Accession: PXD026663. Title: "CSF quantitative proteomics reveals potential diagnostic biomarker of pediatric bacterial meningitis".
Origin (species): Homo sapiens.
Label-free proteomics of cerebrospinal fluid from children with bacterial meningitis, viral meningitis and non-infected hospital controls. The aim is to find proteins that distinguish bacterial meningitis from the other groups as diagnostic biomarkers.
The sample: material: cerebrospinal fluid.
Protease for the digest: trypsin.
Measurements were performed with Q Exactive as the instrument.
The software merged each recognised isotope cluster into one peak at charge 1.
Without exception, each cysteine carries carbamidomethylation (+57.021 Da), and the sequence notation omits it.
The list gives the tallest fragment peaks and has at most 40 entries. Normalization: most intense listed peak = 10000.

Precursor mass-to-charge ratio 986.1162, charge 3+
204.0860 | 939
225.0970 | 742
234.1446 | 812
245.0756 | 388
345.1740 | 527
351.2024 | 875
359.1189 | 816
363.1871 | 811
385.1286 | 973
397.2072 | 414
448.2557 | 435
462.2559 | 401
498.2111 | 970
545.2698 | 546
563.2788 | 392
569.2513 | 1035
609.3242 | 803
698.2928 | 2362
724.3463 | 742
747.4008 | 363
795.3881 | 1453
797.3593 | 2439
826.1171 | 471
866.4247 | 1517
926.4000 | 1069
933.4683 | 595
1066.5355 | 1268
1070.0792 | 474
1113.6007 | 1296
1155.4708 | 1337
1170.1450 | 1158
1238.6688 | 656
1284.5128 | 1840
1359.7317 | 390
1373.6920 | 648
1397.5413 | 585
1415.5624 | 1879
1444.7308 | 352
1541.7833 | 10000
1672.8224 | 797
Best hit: SHCIAEVENDEMPAD(-h2o)LPSLAADFVESK
ID confidence: 0.85
Competing matches: none of these (confidence 0.15)
Error: +0.0 ppm
Matched intensity: 81%
Cleavages seen: 20 of 26
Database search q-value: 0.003
From protein: Albumin (ALB, P02768)
Protein positions: 311-337
Stretches of unproven order: S1-H2, N9-D10, D15-P17, S18-L19, S26-K27
Peak assignments:
204.0860 | 939 = unassigned
225.0970 | 742 = b2
234.1446 | 812 = y2
245.0756 | 388 = internal DE
345.1740 | 527 = y3-H2O
351.2024 | 875 = unassigned
359.1189 | 816 = internal END
363.1871 | 811 = y3
385.1286 | 973 = b3
397.2072 | 414 = unassigned
448.2557 | 435 = unassigned
462.2559 | 401 = y4
498.2111 | 970 = b4
545.2698 | 546 = unassigned
563.2788 | 392 = internal PAD(-h2o)LPS
569.2513 | 1035 = b5
609.3242 | 803 = y5
698.2928 | 2362 = b6
724.3463 | 742 = y6
747.4008 | 363 = unassigned
795.3881 | 1453 = y7
797.3593 | 2439 = b7
826.1171 | 471 = unassigned
866.4247 | 1517 = y8
926.4000 | 1069 = b8
933.4683 | 595 = unassigned
1066.5355 | 1268 = y10
1070.0792 | 474 = unassigned
1113.6007 | 1296 = unassigned
1155.4708 | 1337 = b10
1170.1450 | 1158 = unassigned
1238.6688 | 656 = unassigned
1284.5128 | 1840 = b11
1359.7317 | 390 = unassigned
1373.6920 | 648 = y13
1397.5413 | 585 = b12-H2O
1415.5624 | 1879 = b12
1444.7308 | 352 = y14
1541.7833 | 10000 = y15
1672.8224 | 797 = y16